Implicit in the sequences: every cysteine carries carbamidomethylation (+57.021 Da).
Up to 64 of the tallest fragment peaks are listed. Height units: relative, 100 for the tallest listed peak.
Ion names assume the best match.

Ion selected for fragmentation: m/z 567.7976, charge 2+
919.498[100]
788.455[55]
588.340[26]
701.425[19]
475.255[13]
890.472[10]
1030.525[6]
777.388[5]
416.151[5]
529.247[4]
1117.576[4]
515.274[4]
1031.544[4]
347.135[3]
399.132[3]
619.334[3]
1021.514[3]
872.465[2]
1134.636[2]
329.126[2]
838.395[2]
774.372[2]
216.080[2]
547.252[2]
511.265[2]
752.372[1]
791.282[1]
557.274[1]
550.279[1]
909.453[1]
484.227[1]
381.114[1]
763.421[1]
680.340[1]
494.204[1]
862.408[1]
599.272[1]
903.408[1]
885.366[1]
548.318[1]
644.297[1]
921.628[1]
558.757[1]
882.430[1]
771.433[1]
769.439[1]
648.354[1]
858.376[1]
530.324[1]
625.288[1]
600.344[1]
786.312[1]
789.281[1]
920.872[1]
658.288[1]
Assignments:
- y4, 475.26
- y5, 588.34
- y6, 701.43
- y7, 788.46
- y8, 919.50
- b3, 347.14
- b5, 547.25
- b7, 774.37
- y7-17, 771.43
- y9-17, 1030.53
- y9-18(2+), 515.27
- b3-18, 329.13
- b4-18, 416.15
- b5-18, 529.25
Assignment: SQMSLINSVR
Estimated confidence: 99%
Molecular formula: C46H83N15O16S | Monoisotopic mass: 1133.5863 Da | Mass error: -5.0 ppm | Cleavages seen: 6 of 9 | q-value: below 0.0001 | From protein: Rhodopsin domain-containing protein (PDIGIT_LOCUS4451, A0A9W4UAJ1) | Taxon: Periconia digitata | Neutral mass: 1133.581 Da | Order not fixed by the main ion series: S1-Q2, S8-R10

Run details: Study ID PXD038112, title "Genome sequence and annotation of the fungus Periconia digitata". Source species: Periconia digitata. Sample conditions: strain: Y3 (CNCM I-4278); material: mycelium. The digesting enzyme was trypsin. Data acquired on timsTOF Pro.